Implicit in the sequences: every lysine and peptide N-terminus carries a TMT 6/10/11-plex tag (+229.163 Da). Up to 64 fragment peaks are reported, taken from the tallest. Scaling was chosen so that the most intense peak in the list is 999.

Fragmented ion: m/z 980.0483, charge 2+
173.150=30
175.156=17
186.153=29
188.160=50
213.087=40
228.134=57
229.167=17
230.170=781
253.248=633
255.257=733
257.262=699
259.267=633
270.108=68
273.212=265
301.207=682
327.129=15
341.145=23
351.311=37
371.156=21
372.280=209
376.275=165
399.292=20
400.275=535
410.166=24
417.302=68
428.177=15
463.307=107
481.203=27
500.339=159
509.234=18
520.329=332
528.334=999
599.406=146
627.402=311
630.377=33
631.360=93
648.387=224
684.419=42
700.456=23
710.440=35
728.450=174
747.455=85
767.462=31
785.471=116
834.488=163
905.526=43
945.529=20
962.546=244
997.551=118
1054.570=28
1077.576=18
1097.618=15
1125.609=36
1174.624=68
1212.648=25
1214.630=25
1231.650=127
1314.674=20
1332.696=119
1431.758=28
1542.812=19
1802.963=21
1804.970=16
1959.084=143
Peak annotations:
| m/z | ion |
|---|---|
| 376.275 | y1 |
| 463.307 | y2 |
| 520.329 | y3 |
| 648.387 | y4 |
| 747.455 | y5 |
| 834.488 | y6 |
| 905.526 | y7 |
| 962.546 | y8 |
| 1077.576 | y9 |
| 1174.624 | y10 |
| 1231.650 | y11 |
| 1332.696 | y12 |
| 1431.758 | y13 |
| 301.207 | b1 |
| 400.275 | b2 |
| 528.334 | b3 |
| 627.402 | b4 |
| 728.450 | b5 |
| 785.471 | b6 |
| 997.551 | b8 |
| 1054.570 | b9 |
| 1125.609 | b10 |
| 1212.648 | b11 |
| 630.377 | y4-H2O |
| 631.360 | y4-NH3 |
| 1214.630 | y11-NH3 |
| 1314.674 | y12-H2O |
| 710.440 | b5-H2O |
| 767.462 | b6-H2O |
| 273.212 | a1 |
| 372.280 | a2 |
| 500.339 | a3 |
| 599.406 | a4 |
| 700.456 | a5 |
| 1097.618 | a10 |
| 1959.084 | prec |
| 213.087 | internal PD |
| 228.134 | internal VQ |
| 270.108 | internal GPD |
| 327.129 | internal GPDG |
| 341.145 | internal PDGA |
| 371.156 | internal TGPD |
| 428.177 | internal PDGAS |
| 230.170 | whole tag |
ID: AVQVTGPDGASVQGSK (confidence 0.99)
Modifications: only the fixed ones; Molecular formula: C78[13C]8H145N21[15N]2O28; Cleavages seen: 15 of 15; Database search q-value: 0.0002; Protein: Uncharacterized protein (KIW84_073946, A0A9D4VQJ5); Protein positions: 65-80; Neutral mass: 1958.082 Da

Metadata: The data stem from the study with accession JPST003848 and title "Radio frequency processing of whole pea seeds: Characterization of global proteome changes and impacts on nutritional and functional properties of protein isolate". Species: Lathyrus oleraceus subsp. oleraceus. Experimental condition: material: seed protein isolate. The proteins had been digested by trypsin. The mass spectrometer used for acquisition was Q Exactive.